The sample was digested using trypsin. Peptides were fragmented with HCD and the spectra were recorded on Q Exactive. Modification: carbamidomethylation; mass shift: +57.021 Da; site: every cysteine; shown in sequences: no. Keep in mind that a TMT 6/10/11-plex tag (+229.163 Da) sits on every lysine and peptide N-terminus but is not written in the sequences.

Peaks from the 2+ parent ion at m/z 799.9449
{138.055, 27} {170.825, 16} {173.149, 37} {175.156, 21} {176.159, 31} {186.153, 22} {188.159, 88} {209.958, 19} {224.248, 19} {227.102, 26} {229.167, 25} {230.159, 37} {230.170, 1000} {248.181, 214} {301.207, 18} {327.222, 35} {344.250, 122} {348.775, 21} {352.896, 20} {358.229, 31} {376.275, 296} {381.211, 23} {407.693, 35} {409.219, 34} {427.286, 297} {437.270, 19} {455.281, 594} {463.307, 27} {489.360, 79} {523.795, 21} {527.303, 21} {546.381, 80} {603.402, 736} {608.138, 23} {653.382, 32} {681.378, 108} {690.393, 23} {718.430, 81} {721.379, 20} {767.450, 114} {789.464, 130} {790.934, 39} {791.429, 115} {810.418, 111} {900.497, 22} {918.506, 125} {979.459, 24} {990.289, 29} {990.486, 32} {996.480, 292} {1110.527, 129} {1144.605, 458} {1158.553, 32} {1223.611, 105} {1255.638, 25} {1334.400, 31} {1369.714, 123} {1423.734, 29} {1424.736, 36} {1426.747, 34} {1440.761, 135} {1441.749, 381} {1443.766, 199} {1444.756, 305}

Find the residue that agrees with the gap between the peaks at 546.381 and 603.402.
The residue mass of glycine (G) is 57.021, which matches the gap of 57.021.

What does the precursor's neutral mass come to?
1597.875 Da, i.e. (m/z − 1.00728) × 2.

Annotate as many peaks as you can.
  227.102 internal-PE
  230.170 intact tag
  327.222 b1+
  376.275 y1+
  427.286 a2+
  437.270 b2-H2O+
  455.281 b2+
  489.360 y2+
  546.381 y3+
  603.402 y4+
  653.382 a4+
  681.378 b4+
  718.430 y5+
  789.464 y6+
  790.934 precursor-H2O++
  791.429 precursor-NH3++
  810.418 b5+
  900.497 y7-H2O+
  918.506 y7+
  979.459 b7-NH3+
  996.480 b7+
  1110.527 b9+
  1144.605 y9+
  1223.611 b10+
  1255.638 y10-NH3+

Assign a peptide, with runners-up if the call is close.
PQPEEADGGLK
Estimated probability: 0.99

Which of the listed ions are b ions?
b1, b2, b4, b5, b7, b9 and b10.

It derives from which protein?
F-actin-capping protein subunit alpha-1 (CAPZA1, P52907), residues 108 to 118.